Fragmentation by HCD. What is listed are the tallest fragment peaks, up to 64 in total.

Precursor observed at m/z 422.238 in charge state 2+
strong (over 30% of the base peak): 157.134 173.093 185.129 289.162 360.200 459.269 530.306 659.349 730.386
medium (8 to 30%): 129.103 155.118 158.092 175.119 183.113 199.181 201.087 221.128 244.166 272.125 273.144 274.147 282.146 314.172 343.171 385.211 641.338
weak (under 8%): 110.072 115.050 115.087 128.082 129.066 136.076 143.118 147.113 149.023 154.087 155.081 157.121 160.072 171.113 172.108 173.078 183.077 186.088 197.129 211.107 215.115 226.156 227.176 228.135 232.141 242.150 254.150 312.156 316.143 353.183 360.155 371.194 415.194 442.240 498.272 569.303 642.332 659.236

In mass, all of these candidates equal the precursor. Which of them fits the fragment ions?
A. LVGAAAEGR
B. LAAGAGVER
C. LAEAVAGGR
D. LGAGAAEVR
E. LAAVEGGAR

Result: C, LAEAVAGGR. How many b and y ions does each candidate match? 3 for A, 4 for B, 11 for C, 4 for D and 5 for E.

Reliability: 0.99
Ion assignments:
115.050: int. GG
129.066: int. AG
143.118: int. AV-CO
157.134: a2
158.092: y1-NH3
171.113: int. AV
173.093: int. AE-CO
175.119: y1
183.077: int. AE-H2O
185.129: b2
186.088: int. AGG
201.087: int. AE
215.115: y2-NH3
228.135: int. VAG
232.141: y2
242.150: int. AVA
272.125: int. AEA
289.162: y3
314.172: b3
343.171: y4-NH3
360.200: y4
371.194: int. AEAV
385.211: b4
442.240: y5-NH3
459.269: y5
530.306: y6
641.338: y7-H2O
659.349: y7
730.386: y8